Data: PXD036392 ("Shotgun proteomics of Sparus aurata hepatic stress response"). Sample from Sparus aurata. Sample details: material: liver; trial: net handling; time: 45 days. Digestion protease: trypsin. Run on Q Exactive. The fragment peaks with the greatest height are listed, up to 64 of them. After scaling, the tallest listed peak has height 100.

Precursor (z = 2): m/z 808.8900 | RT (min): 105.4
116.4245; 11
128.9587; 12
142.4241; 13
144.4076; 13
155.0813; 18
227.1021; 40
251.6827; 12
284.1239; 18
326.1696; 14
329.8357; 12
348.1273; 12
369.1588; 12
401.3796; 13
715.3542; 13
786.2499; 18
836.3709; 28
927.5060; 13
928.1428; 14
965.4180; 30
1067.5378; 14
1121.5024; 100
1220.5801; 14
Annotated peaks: int GPE (284.1239); int PEV (326.1696); y6 (836.3709); y7 (965.4180); y9 (1121.5024); y10 (1220.5801)
Ranking:
* LGPEVGVESWDLC(+57.02)R: 90%
Modified residues: carbamidomethylation on C13
Molecular formula: C70H109N19O23S
Mass error: -0.6 ppm
Intensity explained: 46%
Bond coverage: 4 of 13
Protein: Glycerate kinase (GLYCTK, A0A671W8V3)
Position in protein: 369-382
Taxon: Sparus aurata
Neutral mass: 1615.765 Da
Order taken from the database: L1-E4, G6-V7, S9-R14